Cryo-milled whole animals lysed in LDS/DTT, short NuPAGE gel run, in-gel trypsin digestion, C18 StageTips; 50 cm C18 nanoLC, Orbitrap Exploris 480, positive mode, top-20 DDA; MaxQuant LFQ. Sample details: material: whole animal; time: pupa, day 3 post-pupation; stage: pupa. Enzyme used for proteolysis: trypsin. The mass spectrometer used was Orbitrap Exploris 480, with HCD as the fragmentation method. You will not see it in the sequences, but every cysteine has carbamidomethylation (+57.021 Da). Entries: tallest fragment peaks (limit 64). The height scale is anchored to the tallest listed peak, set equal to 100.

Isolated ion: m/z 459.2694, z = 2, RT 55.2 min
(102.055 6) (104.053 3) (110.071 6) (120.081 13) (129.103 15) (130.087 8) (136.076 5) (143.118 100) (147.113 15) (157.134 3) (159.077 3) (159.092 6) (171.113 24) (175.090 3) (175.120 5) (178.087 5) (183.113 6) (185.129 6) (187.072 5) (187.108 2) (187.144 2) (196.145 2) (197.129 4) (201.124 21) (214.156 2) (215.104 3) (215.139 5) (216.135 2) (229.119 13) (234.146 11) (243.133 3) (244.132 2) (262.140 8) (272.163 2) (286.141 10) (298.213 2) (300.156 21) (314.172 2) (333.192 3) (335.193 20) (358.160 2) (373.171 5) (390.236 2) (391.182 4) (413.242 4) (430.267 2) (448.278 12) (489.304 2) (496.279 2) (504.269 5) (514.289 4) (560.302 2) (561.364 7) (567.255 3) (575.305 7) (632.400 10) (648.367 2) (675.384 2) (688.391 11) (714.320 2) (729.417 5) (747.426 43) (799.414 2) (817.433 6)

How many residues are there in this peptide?
It has 9 residues.

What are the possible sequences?
1. AVDALLTSK (confidence 0.99)

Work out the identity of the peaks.
143.12 a2, 747.43 y7, 171.11 b2, 300.16 DAL internal, 335.19 y3, 147.11 y1, 129.10 y1-H2O, 448.28 y4, 234.15 y2, 286.14 b3, 632.40 y6, 130.09 y1-NH3, 561.36 y5, 185.13 AL internal, 187.07 DA internal, 215.14 LT internal, 729.42 y7-H2O, 197.13 LT-H2O internal, 413.24 DALL internal, 157.13 AL-CO internal, 159.08 DA-CO internal, 215.10 VD internal, 298.21 ALL internal, 216.14 y2-H2O, 430.27 y4-H2O, 187.14 LT-CO internal, 187.11 VD-CO internal

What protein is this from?
Translocation protein SEC62 (A0A8R2LYE5), residues 61 to 69; number of other genes with the same peptide: 2.

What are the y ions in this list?
y1, y2, y3, y4, y5, y6 and y7.

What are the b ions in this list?
b2 and b3.

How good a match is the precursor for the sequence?
Since the calculated m/z is 459.2687, the error works out to +1.4 ppm.